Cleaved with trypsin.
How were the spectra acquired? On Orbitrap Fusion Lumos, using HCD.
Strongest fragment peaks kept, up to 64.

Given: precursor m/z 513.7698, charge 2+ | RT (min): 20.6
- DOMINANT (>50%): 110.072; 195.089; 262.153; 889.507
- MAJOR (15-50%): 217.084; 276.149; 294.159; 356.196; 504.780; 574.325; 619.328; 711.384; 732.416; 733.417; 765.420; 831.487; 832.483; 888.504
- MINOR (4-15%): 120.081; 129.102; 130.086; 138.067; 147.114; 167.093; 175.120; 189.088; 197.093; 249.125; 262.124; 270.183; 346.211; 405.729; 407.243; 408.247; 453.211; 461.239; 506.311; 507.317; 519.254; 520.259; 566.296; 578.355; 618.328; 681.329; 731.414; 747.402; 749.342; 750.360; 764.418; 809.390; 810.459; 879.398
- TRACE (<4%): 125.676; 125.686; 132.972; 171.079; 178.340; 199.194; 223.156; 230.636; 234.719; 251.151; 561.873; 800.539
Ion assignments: 147.114: y1 +K | 346.211: y4 +AGA | 461.239: y5 +D | 574.325: y6 +L | 711.384: y7 +H | 356.196: y7(2+) | 810.459: y8 +V | 405.729: y8(2+) | 217.084: b2 +SQ(+0.98) | 453.211: b4 +VH | 566.296: b5 +L | 681.329: b6 +D | 809.390: b8 +AG | 129.102: y1-H2O | 130.086: y1-NH3 | 189.088: a2 | 110.072: imm(H)
Top hit: SQ(+0.98)VHLDAGAK
P(correct): 0.99
Calculated monoisotopic mass: 1025.5142 Da; Mass error: +10.6 ppm; Precursor neutral mass: 1025.525 Da; Residues the ladder does not order: S1-Q2, A7-G8